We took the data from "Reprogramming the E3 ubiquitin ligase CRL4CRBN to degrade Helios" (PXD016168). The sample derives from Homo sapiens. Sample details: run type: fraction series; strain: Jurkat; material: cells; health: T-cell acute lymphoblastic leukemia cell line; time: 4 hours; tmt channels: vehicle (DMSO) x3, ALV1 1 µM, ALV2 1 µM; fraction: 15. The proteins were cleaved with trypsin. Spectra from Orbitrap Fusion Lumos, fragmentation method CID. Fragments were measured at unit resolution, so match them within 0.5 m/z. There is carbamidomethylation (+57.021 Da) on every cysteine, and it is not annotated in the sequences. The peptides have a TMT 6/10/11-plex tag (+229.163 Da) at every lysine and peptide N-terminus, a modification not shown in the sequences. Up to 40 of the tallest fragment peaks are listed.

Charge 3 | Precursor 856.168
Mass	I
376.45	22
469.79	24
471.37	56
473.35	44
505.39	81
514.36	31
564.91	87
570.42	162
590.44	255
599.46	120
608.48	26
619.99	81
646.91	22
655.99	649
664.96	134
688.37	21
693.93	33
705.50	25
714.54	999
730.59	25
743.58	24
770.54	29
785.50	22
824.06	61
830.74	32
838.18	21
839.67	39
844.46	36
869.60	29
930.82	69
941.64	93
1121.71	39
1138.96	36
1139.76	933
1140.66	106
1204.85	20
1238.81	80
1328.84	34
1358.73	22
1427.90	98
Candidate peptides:
1) AATPTVVSATSLVPTPNPISGK	probable
Mods: only the fixed ones; Backbone bonds with an ion: 11 of 21; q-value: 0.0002; Source protein: YEATS domain-containing protein 2 (YEATS2, Q9ULM3); Location: 1007-1028; Taxon: Homo sapiens
Ion assignments: y1 = 376.45 | y7(2+) = 471.37 | b3 = 473.35 | b10(2+) = 564.91 | b4 = 570.42 | b11-H2O(2+) = 599.46 | b11(2+) = 608.48 | y10(2+) = 619.99 | b12-H2O(2+) = 655.99 | b12(2+) = 664.96 | b13-H2O(2+) = 705.50 | b13(2+) = 714.54 | y5 = 730.59 | y6 = 844.46 | b7 = 869.60 | y7 = 941.64 | y9-H2O = 1121.71 | y9 = 1139.76 | y9 13C = 1140.66 | y10 = 1238.81 | b12 = 1328.84 | b13 = 1427.90